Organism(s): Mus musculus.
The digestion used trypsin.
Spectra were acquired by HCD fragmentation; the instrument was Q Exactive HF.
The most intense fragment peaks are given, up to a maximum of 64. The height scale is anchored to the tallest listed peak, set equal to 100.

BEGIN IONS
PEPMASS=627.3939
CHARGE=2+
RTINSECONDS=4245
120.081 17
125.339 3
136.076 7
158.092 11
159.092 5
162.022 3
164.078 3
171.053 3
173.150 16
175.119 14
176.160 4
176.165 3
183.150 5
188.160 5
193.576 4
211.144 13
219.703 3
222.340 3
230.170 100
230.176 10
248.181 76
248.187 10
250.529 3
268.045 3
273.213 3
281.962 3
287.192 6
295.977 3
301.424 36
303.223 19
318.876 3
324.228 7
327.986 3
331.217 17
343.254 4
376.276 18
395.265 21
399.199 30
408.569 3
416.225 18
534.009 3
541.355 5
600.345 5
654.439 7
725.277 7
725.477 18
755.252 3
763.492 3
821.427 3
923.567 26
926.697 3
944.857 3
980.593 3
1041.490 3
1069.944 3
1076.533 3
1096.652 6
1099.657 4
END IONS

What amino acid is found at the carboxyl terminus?
Arginine, written R.

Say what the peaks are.
- 175.119: y1
- 416.225: y4
- 600.345: y6
- 923.567: y9
- 331.217: b1
- 541.355: b3
- 654.439: b4
- 725.477: b5
- 158.092: y1-NH3
- 399.199: y4-NH3
- 303.223: a1
- 324.228: int PLL
- 395.265: int PLLA
- 230.170: intact tag

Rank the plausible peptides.
  (+229.16)-TPLLALPGSR | 99%

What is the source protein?
Fibrosin-like 1 (Fbrsl1, A0A571BFB2), residues 172 to 181.

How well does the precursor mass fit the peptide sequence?
Calculation gives m/z 627.3926, hence an error of +2.1 ppm.